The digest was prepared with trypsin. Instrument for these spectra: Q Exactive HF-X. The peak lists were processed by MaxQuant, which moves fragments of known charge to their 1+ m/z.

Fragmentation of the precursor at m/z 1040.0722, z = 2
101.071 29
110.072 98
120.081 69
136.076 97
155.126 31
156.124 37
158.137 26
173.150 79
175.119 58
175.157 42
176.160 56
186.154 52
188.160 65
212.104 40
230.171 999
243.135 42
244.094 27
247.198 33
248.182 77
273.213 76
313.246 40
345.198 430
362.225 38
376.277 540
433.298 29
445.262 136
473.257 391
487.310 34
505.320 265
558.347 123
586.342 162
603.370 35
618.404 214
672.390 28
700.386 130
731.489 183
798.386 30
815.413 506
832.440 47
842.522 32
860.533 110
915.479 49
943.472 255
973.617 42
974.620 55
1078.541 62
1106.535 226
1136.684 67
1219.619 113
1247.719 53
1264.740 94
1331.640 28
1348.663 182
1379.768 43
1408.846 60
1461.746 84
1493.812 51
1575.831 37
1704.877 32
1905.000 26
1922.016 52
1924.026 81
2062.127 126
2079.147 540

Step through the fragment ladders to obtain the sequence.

The precursor is at m/z 1040.0722, its charge is 2+, and its neutral mass is 2078.130 Da.

y ions: C-terminus first, starting mass water plus a proton (19.018):
y1 376.277: +357.259 = K(+229.16)
y2 505.320: +129.043 = E
y3 618.404: +113.084 = L/I
y4 731.489: +113.085 = L/I
y5 860.533: +129.044 = E
y6 973.617: +113.084 = L/I
y7 1136.684: +163.067 = Y
y8 1264.740: +128.056 = Q
y9 1379.768: +115.028 = D
y10 1493.812: +114.044 = N
Gap from the last y ion to MH+: 585.33 = a gap of unknown composition

b ions: N-terminus first, starting mass one proton (1.007):
b1 345.198: +344.191 = D with the terminal +229.16
b2 473.257: +128.059 = Q
b3 586.342: +113.085 = L/I
b4 700.386: +114.044 = N
b5 815.413: +115.027 = D
b6 943.472: +128.059 = Q
b7 1106.535: +163.063 = Y
b8 1219.619: +113.084 = L/I
b9 1348.663: +129.044 = E
b10 1461.746: +113.083 = L/I
Beyond the last b ion, up to the whole peptide (MH+, less water): 599.38 = a gap of unknown composition

The matched peptide reads (tmt)-DQLNDQYLELLEK(tmt) and has a calculated mass of 2078.130 Da. The mass differences alone cannot distinguish L from I.

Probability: 0.99
Peak labels: 101.071 Imm-Q, 136.076 Imm-Y, 230.171 whole tag, 243.135 internal-LE, 244.094 internal-DQ, 345.198 b1, 376.277 y1, 445.262 a2, 473.257 b2, 487.310 y6++, 505.320 y2, 558.347 a3, 586.342 b3, 618.404 y3, 672.390 a4, 700.386 b4, 731.489 y4, 798.386 b5-NH3, 815.413 b5, 842.522 y5-H2O, 860.533 y5, 915.479 a6, 943.472 b6, 973.617 y6, 1078.541 a7, 1106.535 b7, 1136.684 y7, 1219.619 b8, 1247.719 y8-NH3, 1264.740 y8, 1331.640 b9-NH3, 1348.663 b9, 1379.768 y9, 1461.746 b10, 1493.812 y10, 2079.147 precursor